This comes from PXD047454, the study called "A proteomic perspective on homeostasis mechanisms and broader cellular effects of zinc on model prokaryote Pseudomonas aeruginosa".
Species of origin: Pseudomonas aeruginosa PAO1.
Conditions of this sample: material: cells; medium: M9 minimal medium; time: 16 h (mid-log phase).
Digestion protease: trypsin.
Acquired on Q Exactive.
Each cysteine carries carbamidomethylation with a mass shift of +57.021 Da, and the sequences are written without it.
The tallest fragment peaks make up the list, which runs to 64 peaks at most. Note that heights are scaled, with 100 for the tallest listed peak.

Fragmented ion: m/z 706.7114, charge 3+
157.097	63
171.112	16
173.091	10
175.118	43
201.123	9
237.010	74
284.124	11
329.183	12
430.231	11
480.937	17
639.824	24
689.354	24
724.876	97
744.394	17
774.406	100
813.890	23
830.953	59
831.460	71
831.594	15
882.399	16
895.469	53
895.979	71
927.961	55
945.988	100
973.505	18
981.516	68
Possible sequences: {"GVATEIVAVSVGPTAAQEQLR with a sodium ion in place of a proton (+21.982 Da) (unlocalised)": "40%"}
Precursor neutral mass: 2117.112 Da
Explained peaks: 157.10 = b2, 171.11 = VA internal, 173.09 = AT internal, 175.12 = y1, 329.18 = b4, 639.82 = y12++, 689.35 = y13++, 724.88 = y14++, 774.41 = y15++, 830.95 = y16++, 831.46 = y16++ 13C, 895.47 = y17++, 945.99 = y18++, 981.52 = y19++